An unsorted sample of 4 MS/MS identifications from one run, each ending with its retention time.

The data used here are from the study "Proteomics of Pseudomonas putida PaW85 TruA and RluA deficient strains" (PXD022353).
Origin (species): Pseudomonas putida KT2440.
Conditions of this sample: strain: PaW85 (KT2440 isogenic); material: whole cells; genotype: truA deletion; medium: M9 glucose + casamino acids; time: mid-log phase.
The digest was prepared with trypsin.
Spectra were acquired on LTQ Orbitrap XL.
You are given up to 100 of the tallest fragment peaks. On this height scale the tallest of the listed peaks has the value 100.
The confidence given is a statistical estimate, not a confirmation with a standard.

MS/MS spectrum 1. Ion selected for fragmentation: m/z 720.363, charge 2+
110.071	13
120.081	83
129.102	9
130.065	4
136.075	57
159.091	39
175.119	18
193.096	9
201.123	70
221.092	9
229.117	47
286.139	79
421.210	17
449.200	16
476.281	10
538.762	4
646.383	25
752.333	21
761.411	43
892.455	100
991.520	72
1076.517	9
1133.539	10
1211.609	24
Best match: DLGYVMDAVSTIR 99%
Ion assignments:
mz,ion
136.075,Imm-Y
175.119,y1
193.096,internal GY-28
201.123,a2
221.092,internal GY
229.117,b2
286.139,b3
421.210,a4
449.200,b4
476.281,y4
646.383,y6
761.411,y7
892.455,y8
991.520,y9
1211.609,y11
Recorded at 208.0 min

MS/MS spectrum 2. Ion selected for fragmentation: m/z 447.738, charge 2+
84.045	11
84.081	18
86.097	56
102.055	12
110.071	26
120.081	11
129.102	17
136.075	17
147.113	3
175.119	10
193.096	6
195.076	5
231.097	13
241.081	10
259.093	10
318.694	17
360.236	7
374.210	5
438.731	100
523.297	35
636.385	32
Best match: EELYRGK 98%
Ion assignments:
mz,ion
84.045,Imm-E-18
84.081,Imm-K-17
86.097,Imm-L/I
102.055,a1
129.102,y1-18
136.075,Imm-Y
147.113,y1
231.097,a2
241.081,b2-18
259.093,b2
318.694,y5(2+)
360.236,y3
374.210,y6-18(2+)
438.731,precursor-18(2+)
523.297,y4
636.385,y5
Recorded at 35.8 min

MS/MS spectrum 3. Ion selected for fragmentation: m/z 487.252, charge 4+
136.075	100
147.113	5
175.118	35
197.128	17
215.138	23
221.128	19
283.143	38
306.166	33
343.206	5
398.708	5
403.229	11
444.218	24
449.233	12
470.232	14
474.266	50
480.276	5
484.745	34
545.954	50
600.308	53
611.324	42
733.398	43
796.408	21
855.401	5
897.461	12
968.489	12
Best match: FYDRPLSVATGQHAVER 99%
Ion assignments:
mz,ion
136.075,Imm-Y
175.118,y1
283.143,a2
306.166,y5(2+)
398.708,y7(2+)
403.229,y3
449.233,y8(2+)
474.266,y4
484.745,y9(2+)
545.954,y15(3+)
600.308,y16(3+)
611.324,y5
796.408,y7
897.461,y8
968.489,y9
Recorded at 95.5 min

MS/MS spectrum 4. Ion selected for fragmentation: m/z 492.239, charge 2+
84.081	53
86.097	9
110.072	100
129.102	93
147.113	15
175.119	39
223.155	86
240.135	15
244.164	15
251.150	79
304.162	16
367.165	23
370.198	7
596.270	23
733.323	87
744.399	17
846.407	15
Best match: HLHYEER 99%
Ion assignments:
mz,ion
86.097,Imm-L/I
110.072,Imm-H
175.119,y1
223.155,a2
251.150,b2
304.162,y2
367.165,y5(2+)
370.198,b3-18
596.270,y4
733.323,y5
846.407,y6
Recorded at 31.5 min